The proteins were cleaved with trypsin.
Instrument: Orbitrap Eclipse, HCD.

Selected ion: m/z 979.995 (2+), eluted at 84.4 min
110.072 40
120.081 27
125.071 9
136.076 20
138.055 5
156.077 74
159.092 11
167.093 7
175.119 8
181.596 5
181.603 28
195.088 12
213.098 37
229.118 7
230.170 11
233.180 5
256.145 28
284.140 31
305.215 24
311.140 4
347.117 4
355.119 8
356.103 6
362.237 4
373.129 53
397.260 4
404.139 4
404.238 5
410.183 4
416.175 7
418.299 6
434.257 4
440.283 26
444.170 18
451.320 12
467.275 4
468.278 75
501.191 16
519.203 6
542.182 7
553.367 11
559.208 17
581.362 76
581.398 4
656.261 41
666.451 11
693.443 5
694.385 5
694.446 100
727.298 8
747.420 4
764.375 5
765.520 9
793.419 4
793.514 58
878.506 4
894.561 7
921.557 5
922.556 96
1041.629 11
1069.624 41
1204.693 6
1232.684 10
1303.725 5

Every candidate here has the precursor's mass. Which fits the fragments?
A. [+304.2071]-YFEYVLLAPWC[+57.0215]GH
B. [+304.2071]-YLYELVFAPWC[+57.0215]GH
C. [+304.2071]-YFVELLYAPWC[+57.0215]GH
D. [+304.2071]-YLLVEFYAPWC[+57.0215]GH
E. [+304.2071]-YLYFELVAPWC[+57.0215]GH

Final answer: D, [+304.2071]-YLLVEFYAPWC[+57.0215]GH. The b and y ions that match come to 9 for A, 10 for B, 10 for C, 14 for D and 10 for E.

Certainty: 0.99
Fragment annotation: 110.072: Imm-H, 120.081: Imm-F, 136.076: Imm-Y, 156.077: y1, 159.092: Imm-W, 195.088: y2-H2O, 213.098: y2, 229.118: int. VE, 256.145: int. PW-CO, 284.140: int. PW, 305.215: whole tag, 311.140: int. FY, 347.117: int. WC[+57.0215], 355.119: y3-H2O, 373.129: y3, 404.139: int. WC[+57.0215]G, 440.283: a1, 444.170: int. PWC[+57.0215], 468.278: b1, 501.191: int. PWC[+57.0215]G, 553.367: a2, 559.208: y4, 581.362: b2, 656.261: y5, 666.451: a3, 694.446: b3, 727.298: y6, 765.520: a4, 793.514: b4, 894.561: a5, 922.556: b5, 1041.629: a6, 1069.624: b6, 1204.693: a7, 1232.684: b7, 1303.725: b8